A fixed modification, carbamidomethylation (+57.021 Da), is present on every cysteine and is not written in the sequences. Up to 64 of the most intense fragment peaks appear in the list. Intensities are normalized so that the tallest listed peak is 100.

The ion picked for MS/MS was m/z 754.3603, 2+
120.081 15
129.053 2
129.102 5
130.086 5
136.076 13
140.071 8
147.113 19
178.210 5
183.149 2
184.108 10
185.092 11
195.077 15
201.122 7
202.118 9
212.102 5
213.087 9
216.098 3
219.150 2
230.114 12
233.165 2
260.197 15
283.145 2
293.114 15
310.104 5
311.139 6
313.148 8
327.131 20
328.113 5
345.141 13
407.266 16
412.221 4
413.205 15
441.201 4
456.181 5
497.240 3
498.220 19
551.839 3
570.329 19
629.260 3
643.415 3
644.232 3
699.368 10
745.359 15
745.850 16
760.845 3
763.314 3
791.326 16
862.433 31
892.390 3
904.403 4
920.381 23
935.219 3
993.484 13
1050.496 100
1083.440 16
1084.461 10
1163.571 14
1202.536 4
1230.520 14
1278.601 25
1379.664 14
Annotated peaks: F immonium = 120.081 | y1-H2O+ = 129.102 | y1-NH3+ = 130.086 | Y immonium = 136.076 | y1+ = 147.113 | a2+ = 202.118 | b2-H2O+ = 212.102 | b2-NH3+ = 213.087 | b2+ = 230.114 | y2+ = 260.197 | internal YF-CO = 283.145 | internal YE = 293.114 | internal YF = 311.139 | b3-H2O+ = 327.131 | b3-NH3+ = 328.113 | b3+ = 345.141 | y3+ = 407.266 | b4-NH3+ = 441.201 | y7++ = 497.240 | b5-NH3+ = 498.220 | y4+ = 570.329 | b6-NH3+ = 629.260 | y5+ = 699.368 | precursor-H2O++ = 745.359 | precursor-NH3++ = 745.850 | y6+ = 862.433 | b8-H2O+ = 920.381 | y7+ = 993.484 | y8+ = 1050.496 | b9-H2O+ = 1083.440 | y9+ = 1163.571 | b10-H2O+ = 1230.520 | y10+ = 1278.601 | y11+ = 1379.664
Putative peptide: QTDIGMYEYFIK
Assignment confidence: secure
Alternatives: none found
Elemental formula: C70H102N14O21S
Monoisotopic mass: 1506.7065 Da
Error: -0.3 ppm
Bonds covered: 11 of 11
Observed mass: 1506.706 Da
Residues whose order the peaks leave open: none

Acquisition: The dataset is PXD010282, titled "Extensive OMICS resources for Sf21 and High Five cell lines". The study's record names Spodoptera frugiperda and Trichoplusia ni. The sample: strain: High Five; material: cells; extract: tryptic peptides, high pH reversed-phase prefractionated; method: MaxQuant Andromeda peak list, HCD FTMS. Protein digestion was performed with trypsin. Processing: isotope clusters collapsed and converted to charge 1; other peaks left as measured.